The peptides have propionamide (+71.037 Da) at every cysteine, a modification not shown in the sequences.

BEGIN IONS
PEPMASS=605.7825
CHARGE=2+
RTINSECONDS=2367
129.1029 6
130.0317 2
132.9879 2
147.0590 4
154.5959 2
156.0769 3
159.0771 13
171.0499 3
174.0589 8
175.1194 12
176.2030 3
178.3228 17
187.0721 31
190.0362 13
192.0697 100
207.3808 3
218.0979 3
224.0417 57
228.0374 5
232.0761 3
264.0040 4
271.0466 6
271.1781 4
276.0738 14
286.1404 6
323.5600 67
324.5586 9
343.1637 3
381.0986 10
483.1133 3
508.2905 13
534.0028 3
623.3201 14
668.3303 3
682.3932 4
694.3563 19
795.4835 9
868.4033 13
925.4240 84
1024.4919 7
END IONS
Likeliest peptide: DAVGCADSFVR, 0.99
Modifications: only the fixed ones | Elemental formula: C50H79N15O18S | Precursor mass error: +4.6 ppm | Explained intensity: 37% | Precursor neutral mass: 1209.550 Da | Residues whose order the peaks leave open: D1-A2, S8-V10
Labelled peaks: 159.08 [a2+]; 175.12 [y1+]; 187.07 [b2+]; 286.14 [b3+]; 343.16 [b4+]; 508.29 [y4+]; 623.32 [y5+]; 694.36 [y6+]; 868.40 [y7+]; 925.42 [y8+]; 1024.49 [y9+]

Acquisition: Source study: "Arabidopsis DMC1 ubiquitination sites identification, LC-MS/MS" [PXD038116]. In vitro ubiquitinated recombinant DMC1 reduced with DTT, alkylated with acrylamide, FASP trypsin digestion; nanoLC (EASY-nLC 1200, C18) on Orbitrap Fusion Lumos, data-dependent HCD MS/MS. Conditions of this sample: organism: Arabidopsis thaliana; material: recombinant DMC1 protein purified from Escherichia coli; treatment: in vitro ubiquitination assay. The peptides result from digestion with trypsin. Instrument of acquisition: Orbitrap Fusion Lumos.